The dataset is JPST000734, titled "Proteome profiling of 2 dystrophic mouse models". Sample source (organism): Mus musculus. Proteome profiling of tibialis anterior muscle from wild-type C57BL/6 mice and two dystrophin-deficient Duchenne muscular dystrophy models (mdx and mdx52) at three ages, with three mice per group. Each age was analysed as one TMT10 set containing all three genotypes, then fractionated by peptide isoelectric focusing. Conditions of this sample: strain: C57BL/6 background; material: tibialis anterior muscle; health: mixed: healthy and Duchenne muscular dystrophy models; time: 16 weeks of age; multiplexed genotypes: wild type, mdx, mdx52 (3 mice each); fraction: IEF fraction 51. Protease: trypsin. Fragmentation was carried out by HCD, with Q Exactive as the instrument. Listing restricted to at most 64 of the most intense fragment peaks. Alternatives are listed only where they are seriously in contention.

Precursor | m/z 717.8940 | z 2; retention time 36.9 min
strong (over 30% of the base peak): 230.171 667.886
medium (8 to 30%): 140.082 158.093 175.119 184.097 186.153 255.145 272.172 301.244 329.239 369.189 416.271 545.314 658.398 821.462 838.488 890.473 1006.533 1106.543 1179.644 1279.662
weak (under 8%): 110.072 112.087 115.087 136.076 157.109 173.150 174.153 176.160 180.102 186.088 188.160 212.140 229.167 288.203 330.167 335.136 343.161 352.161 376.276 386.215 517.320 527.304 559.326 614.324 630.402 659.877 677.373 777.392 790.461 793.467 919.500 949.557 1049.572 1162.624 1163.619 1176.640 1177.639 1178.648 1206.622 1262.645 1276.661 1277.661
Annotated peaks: immonium R-17 at 112.09 | immonium Y at 136.08 | y1-18 at 157.11 | y1-17 at 158.09 | y1 at 175.12 | whole tag at 230.17 | y2-17 at 255.15 | y2 at 272.17 | a1 at 301.24 | b1 at 329.24 | int SEL at 330.17 | int K[Succinyl]N at 343.16 | y3-17 at 369.19 | y3 at 386.22 | b2 at 416.27 | a3 at 517.32 | b3-18 at 527.30 | b3 at 545.31 | y4 at 614.32 | a4 at 630.40 | b4 at 658.40 | y5 at 777.39 | a5 at 793.47 | b5 at 821.46 | y6 at 890.47 | b6 at 1049.57 | y8 at 1106.54 | b7 at 1163.62
Suggested sequence: [TMT6plex]-VSELYK[Succinyl]NPR
Probability: 90%
Could also be: nothing close
Chemical formula: C61[13C]4H104N15[15N]O20 | Error: +1.2 ppm | Bond coverage: 8 of 8 | Source protein: Glycogen phosphorylase, muscle form (Pygm, Q9WUB3) | Protein's organism: Mus musculus | Observed mass: 1433.773 Da